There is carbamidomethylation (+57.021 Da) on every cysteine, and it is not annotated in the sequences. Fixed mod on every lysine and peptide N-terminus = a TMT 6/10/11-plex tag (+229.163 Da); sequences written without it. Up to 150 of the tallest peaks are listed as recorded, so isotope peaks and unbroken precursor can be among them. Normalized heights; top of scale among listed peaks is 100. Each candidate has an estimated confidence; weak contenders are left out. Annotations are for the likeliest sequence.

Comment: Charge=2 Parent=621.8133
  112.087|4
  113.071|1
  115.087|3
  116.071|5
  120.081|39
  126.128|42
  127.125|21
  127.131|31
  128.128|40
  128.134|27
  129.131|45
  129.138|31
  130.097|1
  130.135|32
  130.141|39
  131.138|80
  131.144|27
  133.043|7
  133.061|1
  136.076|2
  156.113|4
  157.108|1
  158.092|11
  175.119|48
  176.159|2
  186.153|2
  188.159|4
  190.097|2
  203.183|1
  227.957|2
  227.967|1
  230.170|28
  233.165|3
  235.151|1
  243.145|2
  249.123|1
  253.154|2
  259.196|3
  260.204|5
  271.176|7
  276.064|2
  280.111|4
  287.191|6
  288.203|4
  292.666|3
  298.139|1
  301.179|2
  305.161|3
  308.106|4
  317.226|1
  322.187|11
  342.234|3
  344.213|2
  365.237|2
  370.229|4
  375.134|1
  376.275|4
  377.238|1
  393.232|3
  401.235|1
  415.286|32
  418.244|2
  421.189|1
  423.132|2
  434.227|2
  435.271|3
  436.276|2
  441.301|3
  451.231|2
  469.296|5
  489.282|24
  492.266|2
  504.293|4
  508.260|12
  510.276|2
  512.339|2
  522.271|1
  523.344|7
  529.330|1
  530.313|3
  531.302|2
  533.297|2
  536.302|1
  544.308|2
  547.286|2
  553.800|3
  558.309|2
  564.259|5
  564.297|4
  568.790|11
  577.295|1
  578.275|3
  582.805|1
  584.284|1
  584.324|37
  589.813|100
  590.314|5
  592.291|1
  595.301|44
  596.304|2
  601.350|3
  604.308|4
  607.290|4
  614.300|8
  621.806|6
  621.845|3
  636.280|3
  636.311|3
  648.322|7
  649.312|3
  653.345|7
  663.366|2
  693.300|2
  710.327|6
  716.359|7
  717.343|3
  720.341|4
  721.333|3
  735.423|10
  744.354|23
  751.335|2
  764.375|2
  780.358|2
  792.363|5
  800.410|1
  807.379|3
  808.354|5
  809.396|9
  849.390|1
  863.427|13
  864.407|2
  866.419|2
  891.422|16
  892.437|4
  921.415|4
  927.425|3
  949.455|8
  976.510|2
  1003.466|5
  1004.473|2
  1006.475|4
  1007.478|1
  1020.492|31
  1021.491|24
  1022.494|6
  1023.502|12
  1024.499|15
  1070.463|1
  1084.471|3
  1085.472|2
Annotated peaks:
175.119: y1 +R
288.203: y2 +I
435.271: y3 +F
595.301: y4 +C
710.327: y5 +D
809.396: y6 +V
287.191: b1 +G
434.227: b2 +M[Oxidation]
533.297: b3 +V
648.322: b4 +D
808.354: b5 +C
157.108: y1-18
158.092: y1-17
271.176: y2-17
418.244: y3-17
577.295: y4-18
578.275: y4-17
693.300: y5-17
792.363: y6-17
892.437: y7-64
370.229: b2-64
469.296: b3-64
584.324: b4-64
744.354: b5-64
891.422: b6-64
259.196: a1
780.358: a5
589.813: prec-64^2
375.134: int(VDC)
421.189: int(CFI)
423.132: int(DCF)
112.087: imm(R-17)
120.081: imm(F)
133.043: imm(C(cam))
230.170: cleaved tag
126.128: tag reporter
127.125: tag reporter
127.131: tag reporter
128.128: tag reporter
128.134: tag reporter
129.131: tag reporter
129.138: tag reporter
130.135: tag reporter
130.141: tag reporter
131.138: tag reporter
131.144: tag reporter
436.276: y3 iso1
590.314: prec-64^2 iso1
596.304: y4 iso1
Suggested sequence: GM[Oxidation]VDCFIR, 99%
Mods: oxidation on M2; Molecular formula: C50[13C]4H88N13[15N]O15S2; Calculated mass: 1241.6100 Da; Cleavages seen: 7 of 7; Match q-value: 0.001; Taxon: Drosophila melanogaster; Measured neutral mass: 1241.612 Da

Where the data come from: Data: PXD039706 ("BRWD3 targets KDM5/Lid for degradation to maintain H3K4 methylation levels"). Sample origin: Drosophila melanogaster. Recorded for this sample: material: embryos; time: 18-24 h after egg laying; extract: anti-HA immunoprecipitation; mixed conditions: BRWD3-HA IP and Oregon-R control IP, 3 replicates each. The digesting enzyme was trypsin. Fragmentation was carried out by HCD, with Orbitrap Fusion as the instrument.